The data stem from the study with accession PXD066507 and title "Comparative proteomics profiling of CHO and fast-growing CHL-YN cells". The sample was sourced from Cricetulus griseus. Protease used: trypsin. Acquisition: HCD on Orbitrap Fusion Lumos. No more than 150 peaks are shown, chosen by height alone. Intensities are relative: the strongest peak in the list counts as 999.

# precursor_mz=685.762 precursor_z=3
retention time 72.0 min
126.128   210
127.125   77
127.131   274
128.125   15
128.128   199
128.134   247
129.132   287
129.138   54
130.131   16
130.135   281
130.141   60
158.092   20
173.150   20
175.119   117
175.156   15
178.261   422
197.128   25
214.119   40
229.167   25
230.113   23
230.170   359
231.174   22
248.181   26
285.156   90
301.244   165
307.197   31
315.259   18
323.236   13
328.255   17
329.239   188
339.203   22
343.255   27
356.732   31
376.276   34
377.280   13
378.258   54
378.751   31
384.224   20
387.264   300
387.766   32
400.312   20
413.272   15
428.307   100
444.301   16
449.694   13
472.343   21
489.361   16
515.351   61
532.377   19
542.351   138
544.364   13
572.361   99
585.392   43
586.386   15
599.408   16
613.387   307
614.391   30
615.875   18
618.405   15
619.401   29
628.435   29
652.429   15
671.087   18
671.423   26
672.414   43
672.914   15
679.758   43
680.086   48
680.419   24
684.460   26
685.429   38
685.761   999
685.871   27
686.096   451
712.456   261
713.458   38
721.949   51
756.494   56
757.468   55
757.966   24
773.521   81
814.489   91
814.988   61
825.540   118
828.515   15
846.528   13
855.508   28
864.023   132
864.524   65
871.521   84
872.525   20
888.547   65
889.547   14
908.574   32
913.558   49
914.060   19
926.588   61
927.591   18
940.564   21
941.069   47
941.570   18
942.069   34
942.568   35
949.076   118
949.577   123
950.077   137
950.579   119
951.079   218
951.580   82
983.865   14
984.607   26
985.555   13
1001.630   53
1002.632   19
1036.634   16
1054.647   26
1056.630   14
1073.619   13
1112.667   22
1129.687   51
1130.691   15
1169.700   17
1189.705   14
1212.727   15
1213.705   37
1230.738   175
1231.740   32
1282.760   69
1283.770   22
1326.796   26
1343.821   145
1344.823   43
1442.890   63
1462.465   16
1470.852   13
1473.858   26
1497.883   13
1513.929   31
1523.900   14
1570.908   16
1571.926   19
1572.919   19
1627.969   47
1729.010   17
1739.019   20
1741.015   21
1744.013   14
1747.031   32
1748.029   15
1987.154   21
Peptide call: [TMT6plex]-VVNAVLTQIDQIK[TMT6plex]R
Estimated probability: 0.99
Alternative assignments: n/a
Mods: a TMT 6/10/11-plex tag on the N-terminus and a TMT 6/10/11-plex tag on K13; Monoisotopic mass: 2054.2618 Da; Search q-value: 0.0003; Measured neutral mass: 2054.264 Da
Ions assigned: 175.119 (y1+); 532.377 (y2+); 323.236 (y3++); 773.521 (y4+); 387.264 (y4++); 888.547 (y5+); 1001.630 (y6+); 1129.687 (y7+); 1230.738 (y8+); 615.875 (y8++); 1343.821 (y9+); 672.414 (y9++); 1442.890 (y10+); 721.949 (y10++); 1513.929 (y11+); 757.468 (y11++); 1627.969 (y12+); 814.489 (y12++); 864.023 (y13++); 329.239 (b1+); 428.307 (b2+); 542.351 (b3+); 613.387 (b4+); 712.456 (b5+); 825.540 (b6+); 926.588 (b7+); 1054.647 (b8+); 1282.760 (b10+); 1523.900 (b12+); 158.092 (y1-NH3+); 515.351 (y2-NH3+); 628.435 (y3-NH3+); 756.494 (y4-NH3+); 378.751 (y4-NH3++); 871.521 (y5-NH3+); 984.607 (y6-NH3+); 1112.667 (y7-NH3+); 1212.727 (y8-H2O+); 1213.705 (y8-NH3+); 1326.796 (y9-NH3+); 855.508 (y13-NH3++); 908.574 (b7-H2O+); 1036.634 (b8-H2O+); 301.244 (a1+); 400.312 (a2+); 585.392 (a4+); 684.460 (a5+); 679.758 (prec-H2O+++); 685.761 (prec+++); 214.119 (internal-VN); 230.113 (internal-TQ); 285.156 (internal-VNA); 384.224 (internal-VNAV); 599.408 (internal-QIK[TMT6plex]); 230.170 (whole tag); 126.128 (reporter); 127.125 (reporter); 127.131 (reporter); 128.125 (reporter); 128.128 (reporter); 128.134 (reporter); 129.132 (reporter); 129.138 (reporter); 130.131 (reporter); 130.135 (reporter); 130.141 (reporter); 231.174 (whole tag 13C); 387.766 (y4++ 13C); 614.391 (b4+ 13C); 672.914 (y9++ 13C); 680.086 (prec-H2O+++ 13C); 680.419 (prec-H2O+++ 13C2); 686.096 (prec+++ 13C); 713.458 (b5+ 13C); 757.966 (y11++ 13C); 814.988 (y12++ 13C); 864.524 (y13++ 13C); 872.525 (y5-NH3+ 13C); 889.547 (y5+ 13C); 927.591 (b7+ 13C); 1002.632 (y6+ 13C); 1130.691 (y7+ 13C); 1231.740 (y8+ 13C); 1283.770 (b10+ 13C); 1344.823 (y9+ 13C)